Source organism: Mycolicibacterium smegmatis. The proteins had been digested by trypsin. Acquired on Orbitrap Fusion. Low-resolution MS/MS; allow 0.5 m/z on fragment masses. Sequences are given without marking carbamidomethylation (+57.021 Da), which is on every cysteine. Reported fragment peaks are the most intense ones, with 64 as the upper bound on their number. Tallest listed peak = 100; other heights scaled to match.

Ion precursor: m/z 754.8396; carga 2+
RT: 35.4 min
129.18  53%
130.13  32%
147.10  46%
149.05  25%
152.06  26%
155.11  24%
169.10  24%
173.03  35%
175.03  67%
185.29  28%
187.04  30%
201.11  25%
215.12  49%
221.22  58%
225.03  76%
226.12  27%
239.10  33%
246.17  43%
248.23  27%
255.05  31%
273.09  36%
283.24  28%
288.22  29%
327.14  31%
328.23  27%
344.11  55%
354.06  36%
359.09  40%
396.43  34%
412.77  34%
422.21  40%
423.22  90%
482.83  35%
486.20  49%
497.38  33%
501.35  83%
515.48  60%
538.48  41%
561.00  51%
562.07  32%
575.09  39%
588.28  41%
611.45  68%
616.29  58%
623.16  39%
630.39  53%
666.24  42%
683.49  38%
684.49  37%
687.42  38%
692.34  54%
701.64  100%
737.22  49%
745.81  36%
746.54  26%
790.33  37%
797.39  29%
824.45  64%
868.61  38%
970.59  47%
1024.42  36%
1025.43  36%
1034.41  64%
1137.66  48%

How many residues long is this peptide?
13 amino acid residues.

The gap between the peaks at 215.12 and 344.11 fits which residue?
The two peaks differ by 128.99; this matches glutamate (E), residue mass 129.04.

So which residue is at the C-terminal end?
R (arginine).

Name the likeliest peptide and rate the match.
VDEMPM[Oxidation]TQSDIAR [very likely, 95%]

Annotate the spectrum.
y1 at 175.03, y2 at 246.17, y3 at 359.09, y5 at 561.00, y7 at 790.33, y9 at 1034.41, b2 at 215.12, b3 at 344.11, a2 at 187.04, precursor-H2O²⁺ at 745.81

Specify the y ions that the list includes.
y1, y2, y3, y5, y7 and y9.